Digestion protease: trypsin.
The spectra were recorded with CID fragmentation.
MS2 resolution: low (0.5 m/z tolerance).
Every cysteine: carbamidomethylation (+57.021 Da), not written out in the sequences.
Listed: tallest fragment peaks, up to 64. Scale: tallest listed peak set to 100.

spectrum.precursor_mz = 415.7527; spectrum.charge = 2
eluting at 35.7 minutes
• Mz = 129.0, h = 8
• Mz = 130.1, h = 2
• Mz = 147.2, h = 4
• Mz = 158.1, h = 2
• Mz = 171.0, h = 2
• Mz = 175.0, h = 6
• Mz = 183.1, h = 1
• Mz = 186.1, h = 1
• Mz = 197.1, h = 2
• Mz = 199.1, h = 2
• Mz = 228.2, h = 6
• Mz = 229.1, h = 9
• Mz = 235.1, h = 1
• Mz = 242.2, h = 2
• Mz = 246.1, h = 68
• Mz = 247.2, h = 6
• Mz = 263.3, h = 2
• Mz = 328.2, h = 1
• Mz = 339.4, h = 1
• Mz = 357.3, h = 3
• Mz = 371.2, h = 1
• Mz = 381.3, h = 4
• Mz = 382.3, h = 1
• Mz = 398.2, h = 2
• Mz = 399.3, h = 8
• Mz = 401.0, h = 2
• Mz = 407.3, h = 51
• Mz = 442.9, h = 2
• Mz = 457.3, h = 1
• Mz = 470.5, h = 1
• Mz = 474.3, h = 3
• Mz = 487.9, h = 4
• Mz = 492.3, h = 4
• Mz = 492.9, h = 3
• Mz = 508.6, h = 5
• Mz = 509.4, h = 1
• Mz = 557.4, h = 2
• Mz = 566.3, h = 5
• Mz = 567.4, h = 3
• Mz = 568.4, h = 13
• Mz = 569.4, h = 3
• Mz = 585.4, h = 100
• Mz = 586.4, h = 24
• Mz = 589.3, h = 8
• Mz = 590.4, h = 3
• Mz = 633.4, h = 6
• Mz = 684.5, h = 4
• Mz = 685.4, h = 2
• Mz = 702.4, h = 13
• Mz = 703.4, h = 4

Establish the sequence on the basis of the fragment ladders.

Precursor m/z = 415.7527, charge = 2+, neutral mass = 829.491 Da.

From a start of water plus a proton (19.018), the y ions read from the C-terminal end:
y1 147.2: +128.2 = K/Q
y2 246.1: +98.9 = V
y4 474.3: +228.2 = a gap that could be D + L/I, or E + V, or M + P, or N + N
y5 589.3: +115.0 = D
y6 702.4: +113.1 = L/I
Between the last y ion and the whole peptide (MH+): 128.1 = K/Q

b series from the N-terminal end, starting value H+ (1.007):
b(n) 357.3: +356.3 = a stretch of undetermined residues
b(n) 585.4: +228.1 = a gap that could be D + L/I, or E + V, or M + P, or N + N
From the final b ion to the full peptide (MH+, water subtracted): 227.1 = a gap that could be A + R, or K/Q + V, or L/I + N

These singly charged ions give only part of the sequence: (K/Q)LD[228.1]V(K/Q). Read L as L or I.

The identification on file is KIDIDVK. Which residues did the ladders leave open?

ID weighs 228.111, for the gap of 228.1.
Total: 829.491 Da calculated, 829.491 Da from the precursor.

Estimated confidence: very high, 99%
Annotation:
585.4,b5
246.1,y2
586.4,b5 13C
702.4,y6
568.4,b5-17
589.3,y5
228.2,y2-18
703.4,y6 13C
147.2,y1
569.4,b5-17 13C
474.3,y4
357.3,b3
590.4,y5 13C
557.4,a5